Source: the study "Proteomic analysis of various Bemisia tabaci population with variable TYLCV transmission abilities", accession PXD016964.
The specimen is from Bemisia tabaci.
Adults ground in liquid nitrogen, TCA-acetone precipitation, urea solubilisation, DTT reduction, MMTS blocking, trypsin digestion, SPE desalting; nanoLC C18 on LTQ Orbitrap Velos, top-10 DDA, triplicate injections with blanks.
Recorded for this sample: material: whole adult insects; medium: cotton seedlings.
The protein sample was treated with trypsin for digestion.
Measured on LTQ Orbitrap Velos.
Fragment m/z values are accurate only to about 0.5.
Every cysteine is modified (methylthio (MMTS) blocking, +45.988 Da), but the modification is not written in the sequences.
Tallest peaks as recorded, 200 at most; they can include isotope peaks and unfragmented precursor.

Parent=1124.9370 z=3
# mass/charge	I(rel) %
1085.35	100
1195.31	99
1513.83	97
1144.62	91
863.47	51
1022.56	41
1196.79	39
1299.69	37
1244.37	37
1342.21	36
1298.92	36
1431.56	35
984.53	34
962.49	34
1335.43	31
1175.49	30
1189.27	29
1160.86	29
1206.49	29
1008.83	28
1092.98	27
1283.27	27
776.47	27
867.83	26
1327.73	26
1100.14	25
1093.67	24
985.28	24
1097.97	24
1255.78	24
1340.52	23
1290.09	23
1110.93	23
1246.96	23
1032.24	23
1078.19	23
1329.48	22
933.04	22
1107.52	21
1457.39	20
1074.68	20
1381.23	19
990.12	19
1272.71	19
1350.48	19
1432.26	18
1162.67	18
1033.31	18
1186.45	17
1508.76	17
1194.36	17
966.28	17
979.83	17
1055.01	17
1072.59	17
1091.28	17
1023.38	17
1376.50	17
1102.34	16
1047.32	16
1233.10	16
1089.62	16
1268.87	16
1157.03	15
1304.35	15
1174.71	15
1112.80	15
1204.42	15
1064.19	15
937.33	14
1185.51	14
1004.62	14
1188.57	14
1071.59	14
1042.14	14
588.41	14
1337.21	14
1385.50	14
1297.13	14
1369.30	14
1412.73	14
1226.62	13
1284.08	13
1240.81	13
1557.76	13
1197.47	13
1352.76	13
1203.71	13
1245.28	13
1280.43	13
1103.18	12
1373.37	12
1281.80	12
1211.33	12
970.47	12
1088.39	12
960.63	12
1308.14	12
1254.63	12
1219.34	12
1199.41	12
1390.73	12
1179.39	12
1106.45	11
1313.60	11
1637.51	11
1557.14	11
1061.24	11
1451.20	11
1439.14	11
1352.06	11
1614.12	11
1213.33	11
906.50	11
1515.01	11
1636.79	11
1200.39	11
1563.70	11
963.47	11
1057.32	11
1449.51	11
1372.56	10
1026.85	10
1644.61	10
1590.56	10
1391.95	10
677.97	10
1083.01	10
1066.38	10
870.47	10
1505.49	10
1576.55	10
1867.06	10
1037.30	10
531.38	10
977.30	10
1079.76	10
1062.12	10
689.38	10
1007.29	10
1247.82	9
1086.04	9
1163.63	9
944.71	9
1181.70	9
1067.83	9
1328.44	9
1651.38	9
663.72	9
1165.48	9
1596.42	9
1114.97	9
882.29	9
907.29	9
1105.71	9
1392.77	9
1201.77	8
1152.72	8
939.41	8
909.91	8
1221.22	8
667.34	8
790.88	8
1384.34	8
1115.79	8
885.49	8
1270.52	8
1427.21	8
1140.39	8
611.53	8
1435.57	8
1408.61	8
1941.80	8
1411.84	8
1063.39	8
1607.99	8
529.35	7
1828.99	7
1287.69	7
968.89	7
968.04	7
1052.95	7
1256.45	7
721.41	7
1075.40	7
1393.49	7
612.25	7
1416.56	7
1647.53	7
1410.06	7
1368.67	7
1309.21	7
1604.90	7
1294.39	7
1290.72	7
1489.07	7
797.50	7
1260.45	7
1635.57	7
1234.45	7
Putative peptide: NIVIATGSEVTPFPGIEVNEETIVSSTGALSLK
Reliability: very likely
Molecular formula: C149H246N36O52; Monoisotopic mass: 3371.7712 Da; Share of listed intensity explained: 23%; Cleavages seen: 15 of 32; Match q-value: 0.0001; From protein: Dihydrolipoyl dehydrogenase (BEMITA_LOCUS11262, A0A7S5HGS6); Position in protein: 176-208; Neutral mass: 3371.789 Da; Order not fixed by the main ion series: N1-A5, S8-E9, P12-F13, P14-I23, S31-K33
Fragment assignments: 531.38 [y5], 588.41 [y6], 612.25 [b6], 689.38 [y7], 776.47 [y8], 863.47 [y9], 885.49 [b9], 962.49 [y10], 963.47 [y10 isotope], 984.53 [b10], 1022.56 [y20++], 1144.62 [y22++], 1195.31 [y23++], 1244.37 [y24++], 1255.78 [b24++], 1287.69 [y13-H2O], 1298.92 [b25++], 1352.76 [y26++], 1381.23 [y27++], 1393.49 [b27++], 1431.56 [y28++], 1457.39 [b29++], 1513.83 [b30++], 1604.90 [b32-H2O++]